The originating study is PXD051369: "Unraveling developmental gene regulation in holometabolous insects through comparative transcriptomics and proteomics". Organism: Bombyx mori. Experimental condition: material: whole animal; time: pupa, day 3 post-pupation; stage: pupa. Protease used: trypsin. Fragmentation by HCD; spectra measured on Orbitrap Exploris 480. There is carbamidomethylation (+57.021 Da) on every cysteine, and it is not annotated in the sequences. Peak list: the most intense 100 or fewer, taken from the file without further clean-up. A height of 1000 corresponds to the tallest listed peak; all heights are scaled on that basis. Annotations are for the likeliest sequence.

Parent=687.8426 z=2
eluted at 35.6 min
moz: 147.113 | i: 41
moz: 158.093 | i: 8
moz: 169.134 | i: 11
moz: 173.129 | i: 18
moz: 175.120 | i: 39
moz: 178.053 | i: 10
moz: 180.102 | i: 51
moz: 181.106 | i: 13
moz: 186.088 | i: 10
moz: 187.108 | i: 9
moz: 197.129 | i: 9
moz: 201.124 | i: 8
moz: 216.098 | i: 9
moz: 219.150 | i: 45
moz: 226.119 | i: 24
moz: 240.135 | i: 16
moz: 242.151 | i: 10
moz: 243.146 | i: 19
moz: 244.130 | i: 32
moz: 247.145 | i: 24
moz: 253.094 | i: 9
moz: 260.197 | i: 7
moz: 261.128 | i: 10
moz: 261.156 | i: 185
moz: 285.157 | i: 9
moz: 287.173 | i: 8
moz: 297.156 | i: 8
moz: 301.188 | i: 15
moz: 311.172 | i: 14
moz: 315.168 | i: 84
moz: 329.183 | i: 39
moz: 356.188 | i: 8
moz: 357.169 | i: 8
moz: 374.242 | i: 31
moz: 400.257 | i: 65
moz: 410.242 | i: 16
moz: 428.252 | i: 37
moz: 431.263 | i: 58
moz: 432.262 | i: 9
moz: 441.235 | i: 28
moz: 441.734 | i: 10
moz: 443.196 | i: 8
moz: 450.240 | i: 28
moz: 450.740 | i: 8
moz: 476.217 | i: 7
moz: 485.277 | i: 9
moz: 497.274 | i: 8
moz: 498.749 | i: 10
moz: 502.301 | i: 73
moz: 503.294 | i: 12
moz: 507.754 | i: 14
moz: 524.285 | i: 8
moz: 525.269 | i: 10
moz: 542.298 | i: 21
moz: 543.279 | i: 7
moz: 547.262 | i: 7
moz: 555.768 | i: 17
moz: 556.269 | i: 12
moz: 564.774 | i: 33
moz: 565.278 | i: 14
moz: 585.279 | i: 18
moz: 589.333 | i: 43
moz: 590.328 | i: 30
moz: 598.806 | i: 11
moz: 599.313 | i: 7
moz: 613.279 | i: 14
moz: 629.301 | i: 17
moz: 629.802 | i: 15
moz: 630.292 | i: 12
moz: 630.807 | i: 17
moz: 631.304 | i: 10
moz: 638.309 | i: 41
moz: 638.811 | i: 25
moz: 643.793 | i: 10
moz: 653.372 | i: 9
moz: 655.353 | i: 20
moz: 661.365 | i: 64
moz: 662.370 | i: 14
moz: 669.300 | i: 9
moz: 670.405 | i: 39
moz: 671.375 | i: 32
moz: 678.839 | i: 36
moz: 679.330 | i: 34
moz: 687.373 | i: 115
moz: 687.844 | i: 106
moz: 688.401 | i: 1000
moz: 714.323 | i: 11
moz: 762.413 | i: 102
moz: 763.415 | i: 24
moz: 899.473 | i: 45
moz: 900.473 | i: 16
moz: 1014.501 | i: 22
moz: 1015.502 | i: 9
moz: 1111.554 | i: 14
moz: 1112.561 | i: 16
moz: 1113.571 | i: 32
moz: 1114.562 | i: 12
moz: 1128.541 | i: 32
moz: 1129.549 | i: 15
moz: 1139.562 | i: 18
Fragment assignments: y1 at 175.120 | y5 at 503.294 | y6 at 590.328 | y7 at 661.365 | y8 at 762.413 | y9 at 899.473 | y9^2 at 450.240 | y10 at 1014.501 | y10^2 at 507.754 | y11 at 1128.541 | y11^2 at 564.774 | y12^2 at 638.309 | b2 at 247.145 | b4 at 476.217 | b5 at 613.279 | b6 at 714.323 | y1-17 at 158.093 | y9-18^2 at 441.235 | y10-18^2 at 498.749 | y11-18^2 at 555.768 | y12-18^2 at 629.301 | a2 at 219.150 | a5 at 585.279 | prec-18^2 at 678.839 | prec-17^2 at 679.330 | prec^2 at 687.844 | internal ATGV at 329.183 | y9-18^2 iso1 at 441.734 | y9^2 iso1 at 450.740 | y11-18^2 iso1 at 556.269 | y11^2 iso1 at 565.278 | y12-18^2 iso1 at 629.802 | y12^2 iso1 at 638.811 | y7 iso1 at 662.370 | y8 iso1 at 763.415 | y9 iso1 at 900.473 | y10 iso1 at 1015.502 | y11 iso1 at 1129.549
Plausible peptides:
#1 VFNDHTASATGVR [high]
Calculated mass: 1373.6688 Da; Error: +1.4 ppm; Share of listed intensity explained: 30%; Bond coverage: 9 of 12; Protein match: Pre-mRNA-processing factor 19 (A0A8R1WH92); Residues: 502-514; Taxon: Bombyx mori